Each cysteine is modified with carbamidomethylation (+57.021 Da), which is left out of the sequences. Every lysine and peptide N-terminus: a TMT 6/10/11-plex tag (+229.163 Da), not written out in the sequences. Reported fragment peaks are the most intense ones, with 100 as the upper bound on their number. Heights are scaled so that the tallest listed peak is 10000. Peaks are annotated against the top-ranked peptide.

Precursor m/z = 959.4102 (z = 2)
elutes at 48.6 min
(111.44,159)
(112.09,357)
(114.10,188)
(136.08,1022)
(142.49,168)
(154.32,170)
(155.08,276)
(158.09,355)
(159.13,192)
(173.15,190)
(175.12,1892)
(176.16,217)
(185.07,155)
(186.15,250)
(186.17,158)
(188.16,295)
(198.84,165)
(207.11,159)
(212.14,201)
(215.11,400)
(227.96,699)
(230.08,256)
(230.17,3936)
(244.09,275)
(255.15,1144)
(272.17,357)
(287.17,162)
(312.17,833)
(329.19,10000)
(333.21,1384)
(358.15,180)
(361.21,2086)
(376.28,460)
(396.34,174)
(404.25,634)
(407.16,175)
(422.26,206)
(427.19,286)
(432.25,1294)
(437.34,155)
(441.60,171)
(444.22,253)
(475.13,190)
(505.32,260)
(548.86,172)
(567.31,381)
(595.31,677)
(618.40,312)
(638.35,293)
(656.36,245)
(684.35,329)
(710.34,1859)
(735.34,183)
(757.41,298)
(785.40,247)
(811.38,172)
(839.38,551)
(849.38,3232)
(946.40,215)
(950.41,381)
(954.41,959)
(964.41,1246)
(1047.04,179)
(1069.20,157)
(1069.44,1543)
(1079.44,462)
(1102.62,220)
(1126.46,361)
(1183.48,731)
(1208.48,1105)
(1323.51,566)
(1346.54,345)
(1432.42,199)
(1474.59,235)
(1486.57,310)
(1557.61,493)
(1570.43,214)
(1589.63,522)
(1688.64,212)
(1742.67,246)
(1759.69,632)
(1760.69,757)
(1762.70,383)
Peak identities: y1 +R at 175.12 | y2 +P at 272.17 | y3 +G at 329.19 | y4 +D at 444.22 | y6 +YQ at 735.34 | y8 +GG at 849.38 | y9 +D at 964.41 | y10 +D at 1079.44 | y11 +E at 1208.48 | y12 +D at 1323.51 | y13 +Y at 1486.57 | y14 +A at 1557.61 | b1 +M at 361.21 | b2 +A at 432.25 | b3 +Y at 595.31 | b4 +D at 710.34 | b5 +E at 839.38 | b6 +D at 954.41 | b7 +D at 1069.44 | b8 +G at 1126.46 | b9 +G at 1183.48 | b10 +Y at 1346.54 | b11 +Q at 1474.59 | b12 +D at 1589.63 | y1-NH3 at 158.09 | y2-NH3 at 255.15 | y3-NH3 at 312.17 | y4-NH3 at 427.19 | y9-H2O at 946.40 | a1 at 333.21 | a2 at 404.25 | a3 at 567.31 | a5 at 811.38 | precursor-H2O^2+ at 950.41 | internal GP at 155.08 | internal DGG at 230.08 | internal QD at 244.09 | internal YQD at 407.16 | internal DEDD at 475.13 | imm R-NH3 at 112.09 | imm Y at 136.08 | whole tag at 230.17
Shortlist:
* MAYDEDDGGYQDGPR [0.99]
Mass error: +0.5 ppm
Share of listed intensity explained: 80%
Bond coverage: 14 of 14
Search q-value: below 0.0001
From protein: DnaJ-like-2, isoform A (Droj2, Q9VFV9)
Position in protein: 382-396

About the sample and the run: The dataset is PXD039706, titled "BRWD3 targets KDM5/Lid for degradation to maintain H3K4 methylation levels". Taxon: Drosophila melanogaster. Proteolytic enzyme: trypsin. Note that the data were acquired on Orbitrap Fusion with HCD fragmentation.